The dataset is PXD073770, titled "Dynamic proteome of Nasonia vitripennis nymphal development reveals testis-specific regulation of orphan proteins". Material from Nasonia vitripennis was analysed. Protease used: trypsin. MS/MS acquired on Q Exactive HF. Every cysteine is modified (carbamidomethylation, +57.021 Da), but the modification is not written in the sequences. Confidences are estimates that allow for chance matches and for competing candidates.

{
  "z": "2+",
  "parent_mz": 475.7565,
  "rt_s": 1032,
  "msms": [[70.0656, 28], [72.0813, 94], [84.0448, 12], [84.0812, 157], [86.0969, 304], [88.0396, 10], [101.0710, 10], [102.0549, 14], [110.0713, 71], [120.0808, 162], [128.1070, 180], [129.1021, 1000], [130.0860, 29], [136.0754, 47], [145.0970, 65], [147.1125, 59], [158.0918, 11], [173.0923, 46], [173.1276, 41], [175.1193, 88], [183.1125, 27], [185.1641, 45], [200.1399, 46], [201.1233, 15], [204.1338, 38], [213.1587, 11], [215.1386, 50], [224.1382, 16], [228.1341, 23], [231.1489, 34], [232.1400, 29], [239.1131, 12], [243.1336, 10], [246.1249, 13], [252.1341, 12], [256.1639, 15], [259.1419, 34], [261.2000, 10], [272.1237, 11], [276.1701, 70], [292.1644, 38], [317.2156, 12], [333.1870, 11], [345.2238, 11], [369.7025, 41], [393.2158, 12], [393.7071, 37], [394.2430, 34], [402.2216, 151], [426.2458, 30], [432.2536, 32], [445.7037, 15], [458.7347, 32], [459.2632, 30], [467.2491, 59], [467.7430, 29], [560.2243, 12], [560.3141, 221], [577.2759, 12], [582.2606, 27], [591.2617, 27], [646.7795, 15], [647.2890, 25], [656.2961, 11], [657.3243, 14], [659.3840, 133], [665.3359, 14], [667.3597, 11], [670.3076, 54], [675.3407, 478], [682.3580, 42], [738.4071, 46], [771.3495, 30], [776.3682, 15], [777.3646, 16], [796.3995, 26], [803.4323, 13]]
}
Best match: FKDTNLGR
Confidence in the match: confident
Formula: C41H67N13O13 | Calculated mass: 949.4981 Da | Precursor error: +0.3 ppm | Intensity explained: 38% | Precursor neutral mass: 949.498 Da | Order taken from the database: none
Annotated peaks: 175.1193 (y_1); 232.1400 (y_2); 345.2238 (y_3); 459.2632 (y_4); 560.3141 (y_5); 675.3407 (y_6); 803.4323 (y_7); 402.2216 (y_7²⁺); 276.1701 (b_2); 158.0918 (y_1-NH3); 657.3243 (y_6-H2O); 393.2158 (y_7-H2O²⁺); 393.7071 (y_7-NH3²⁺); 259.1419 (b_2-NH3); 84.0812 (Imm-K-NH3); 86.0969 (Imm-L/I); 88.0396 (Imm-D); 120.0808 (Imm-F)